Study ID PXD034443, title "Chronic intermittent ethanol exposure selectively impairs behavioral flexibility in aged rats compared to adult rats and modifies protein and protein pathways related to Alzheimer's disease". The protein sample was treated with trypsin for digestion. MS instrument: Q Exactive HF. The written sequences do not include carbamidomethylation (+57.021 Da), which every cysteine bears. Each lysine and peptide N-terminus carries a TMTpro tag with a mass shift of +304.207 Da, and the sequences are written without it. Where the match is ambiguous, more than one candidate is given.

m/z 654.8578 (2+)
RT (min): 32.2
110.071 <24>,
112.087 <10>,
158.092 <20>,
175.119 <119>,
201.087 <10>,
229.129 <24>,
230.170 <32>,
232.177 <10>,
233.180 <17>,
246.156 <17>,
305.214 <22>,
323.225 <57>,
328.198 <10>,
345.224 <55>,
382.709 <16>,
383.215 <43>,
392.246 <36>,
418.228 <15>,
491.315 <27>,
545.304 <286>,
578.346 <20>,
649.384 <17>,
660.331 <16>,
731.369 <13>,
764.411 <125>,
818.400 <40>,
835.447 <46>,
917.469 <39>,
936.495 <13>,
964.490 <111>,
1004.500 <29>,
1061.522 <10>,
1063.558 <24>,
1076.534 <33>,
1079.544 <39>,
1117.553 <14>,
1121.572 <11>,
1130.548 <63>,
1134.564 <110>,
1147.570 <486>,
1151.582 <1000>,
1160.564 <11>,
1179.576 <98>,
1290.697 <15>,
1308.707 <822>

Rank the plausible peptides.
SVSADAEVAR, confident, 99%

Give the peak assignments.
imm(R-NH3) 112.087
y1-NH3 158.092
y1 175.119
y2-NH3 229.129
y2 246.156
tag ion 305.214
y3-NH3 328.198
y3 345.224
b1 392.246
b2 491.315
y5 545.304
b3 578.346
b4 649.384
y6 660.331
y7 731.369
b5 764.411
y8 818.400
b6 835.447
y9 917.469
a7 936.495
b7 964.490
b8 1063.558
parent 1308.707

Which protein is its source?
Microtubule-associated protein 2 (Map2, P15146), residues 825 to 834.